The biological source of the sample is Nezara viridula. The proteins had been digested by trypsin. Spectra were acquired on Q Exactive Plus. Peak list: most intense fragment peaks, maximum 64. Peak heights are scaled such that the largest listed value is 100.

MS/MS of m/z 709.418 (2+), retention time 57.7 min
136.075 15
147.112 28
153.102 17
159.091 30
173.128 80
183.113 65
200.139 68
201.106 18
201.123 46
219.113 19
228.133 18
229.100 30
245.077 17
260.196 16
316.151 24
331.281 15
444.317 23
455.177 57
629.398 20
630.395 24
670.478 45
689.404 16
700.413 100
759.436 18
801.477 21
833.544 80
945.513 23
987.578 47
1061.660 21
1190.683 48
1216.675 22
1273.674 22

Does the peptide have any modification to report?
No.

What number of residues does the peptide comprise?
Number of residues: 12.

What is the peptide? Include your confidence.
  QVEDLYLLALIK (99%)

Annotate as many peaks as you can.
* 136.075 = Y immonium
* 147.112 = y1
* 200.139 = a2
* 228.133 = b2
* 245.077 = int(ED)
* 260.196 = y2
* 444.317 = y4
* 455.177 = b4-NH3
* 670.478 = y6
* 700.413 = precursor-H2O++
* 833.544 = y7
* 1061.660 = y9
* 1190.683 = y10